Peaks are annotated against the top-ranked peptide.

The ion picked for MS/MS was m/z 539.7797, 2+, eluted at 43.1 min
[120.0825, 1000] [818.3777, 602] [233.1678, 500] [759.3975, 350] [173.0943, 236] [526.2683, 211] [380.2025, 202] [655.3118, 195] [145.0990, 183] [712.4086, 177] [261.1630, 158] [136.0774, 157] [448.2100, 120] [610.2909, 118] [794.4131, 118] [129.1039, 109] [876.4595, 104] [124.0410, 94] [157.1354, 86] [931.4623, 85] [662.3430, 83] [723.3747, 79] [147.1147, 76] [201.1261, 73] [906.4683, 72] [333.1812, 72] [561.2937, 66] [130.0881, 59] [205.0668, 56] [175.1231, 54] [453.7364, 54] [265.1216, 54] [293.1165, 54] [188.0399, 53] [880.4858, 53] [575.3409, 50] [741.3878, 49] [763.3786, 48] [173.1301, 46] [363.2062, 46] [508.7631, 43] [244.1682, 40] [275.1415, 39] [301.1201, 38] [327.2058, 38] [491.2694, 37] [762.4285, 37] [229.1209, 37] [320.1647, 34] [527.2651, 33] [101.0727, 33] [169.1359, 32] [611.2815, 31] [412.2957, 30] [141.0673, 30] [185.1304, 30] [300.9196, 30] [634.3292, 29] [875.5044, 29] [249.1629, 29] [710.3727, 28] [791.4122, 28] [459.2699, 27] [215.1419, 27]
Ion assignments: 147.1147 y1 +K, 333.1812 y3 +GE, 448.2100 y4 +D, 561.2937 y5 +L, 662.3430 y6 +T, 759.3975 y7 +P, 380.2025 y7^2, 906.4683 y8 +F, 453.7364 y8^2, 173.0943 b2 +TA, 320.1647 b3 +F, 129.1039 y1-H2O, 130.0881 y1-NH3, 741.3878 y7-H2O, 145.0990 a2, 120.0825 imm(F)
Candidates:
1. TAFPTLDGEK	very strong, 99%
Elemental formula: C48H75N11O17
Precursor error: +9.8 ppm
Intensity explained: 41%
Backbone bonds with an ion: 7 of 9
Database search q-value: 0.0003
Likely interfering peptide: FLYEYSTR [z=2] - 175.1231 y1, 261.1630 b2, 363.2062 y3, 526.2683 y4, 655.3118 y5, 818.3777 y6, 931.4623 y7

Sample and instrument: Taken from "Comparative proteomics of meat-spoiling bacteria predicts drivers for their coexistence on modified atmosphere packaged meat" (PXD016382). The sample: material: bacterial cells; medium: meat simulation medium; time: exponential growth phase. The peptides result from digestion with trypsin. Spectra were recorded on Q Exactive HF-X using HCD fragmentation.